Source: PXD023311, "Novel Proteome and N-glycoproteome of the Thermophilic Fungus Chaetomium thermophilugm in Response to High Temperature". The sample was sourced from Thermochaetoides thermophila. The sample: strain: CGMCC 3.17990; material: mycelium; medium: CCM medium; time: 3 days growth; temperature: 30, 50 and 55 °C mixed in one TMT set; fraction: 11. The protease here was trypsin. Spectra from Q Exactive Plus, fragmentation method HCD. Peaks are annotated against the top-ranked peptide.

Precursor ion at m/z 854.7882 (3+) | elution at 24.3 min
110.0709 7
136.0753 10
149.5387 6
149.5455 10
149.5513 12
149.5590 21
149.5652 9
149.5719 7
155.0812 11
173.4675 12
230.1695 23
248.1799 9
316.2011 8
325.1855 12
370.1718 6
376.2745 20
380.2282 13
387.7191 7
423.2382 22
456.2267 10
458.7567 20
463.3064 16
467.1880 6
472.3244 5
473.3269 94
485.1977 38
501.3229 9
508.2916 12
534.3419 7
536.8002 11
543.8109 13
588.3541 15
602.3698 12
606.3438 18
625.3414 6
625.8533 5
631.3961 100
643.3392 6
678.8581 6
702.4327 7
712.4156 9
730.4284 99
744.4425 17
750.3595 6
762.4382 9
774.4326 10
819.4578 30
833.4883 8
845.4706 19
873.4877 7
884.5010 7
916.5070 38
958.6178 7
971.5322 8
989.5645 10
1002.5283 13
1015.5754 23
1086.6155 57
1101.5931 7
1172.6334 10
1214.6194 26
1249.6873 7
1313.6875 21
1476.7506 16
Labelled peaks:
imm Y: 136.08
int. PG: 155.08
whole tag: 230.17
y4^2+: 316.20
int. PGLG: 325.19
int. QPGS: 370.17
y1: 376.27
int. PGLGM: 456.23
y2: 463.31
a3: 473.33
int. PGSQD: 485.20
b3: 501.32
y3: 534.34
y9^2+: 543.81
b4: 602.37
y10^2+: 625.34
y4: 631.40
a5: 702.43
b5-H2O: 712.42
b5: 730.43
y5: 762.44
y6: 819.46
b7: 884.50
b8: 971.53
y8: 989.56
y9: 1086.62
b10: 1214.62
y10: 1249.69
b11: 1313.69
b12: 1476.75
Top candidate: [TMT6plex]-TGITQPGSQDVYPGLGMPASK[TMT6plex]
Certainty: confident, 99%
Modified residues: a TMT 6/10/11-plex tag on the N-terminus and a TMT 6/10/11-plex tag on K21
Calculated mass: 2561.3565 Da
Intensity explained: 63%
Backbone bonds with an ion: 15 of 20
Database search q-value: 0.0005
Taxon: Chaetomium thermophilum
Stretches of unproven order: T1-I3, P6-G7, Q9-D10, G14-L15